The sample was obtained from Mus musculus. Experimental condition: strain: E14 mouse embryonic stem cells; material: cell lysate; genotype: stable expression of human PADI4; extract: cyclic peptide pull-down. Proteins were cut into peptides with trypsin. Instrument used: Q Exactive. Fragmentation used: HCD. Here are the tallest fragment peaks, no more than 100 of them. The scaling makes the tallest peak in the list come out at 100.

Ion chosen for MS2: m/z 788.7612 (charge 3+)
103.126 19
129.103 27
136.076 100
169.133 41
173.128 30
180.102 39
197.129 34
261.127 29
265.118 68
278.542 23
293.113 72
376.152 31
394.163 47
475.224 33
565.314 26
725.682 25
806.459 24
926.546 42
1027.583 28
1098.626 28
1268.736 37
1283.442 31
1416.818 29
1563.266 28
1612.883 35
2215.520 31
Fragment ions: 136.076 Y immonium | 293.113 b2 | 265.118 a2 | 394.163 b3 | 926.546 y8 | 169.133 internal PV-CO | 1268.736 y12 | 197.129 internal PV | 475.224 b4-H2O | 376.152 b3-H2O | 261.127 internal IM(ox) | 1098.626 y10 | 1027.583 y9 | 129.103 y1-H2O | 806.459 y15++
Candidate peptides:
#1 YETVIM(ox)PVFGIATPFHIATIK (confidence 90%)
Modifications: oxidation on M6
Mass error: +0.8 ppm
Cleavages seen: 7 of 20
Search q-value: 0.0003
Observed mass: 2363.262 Da
Residues whose order the peaks leave open: Y1-E2, V4-M6, P7-F9, G10-I11, P14-K21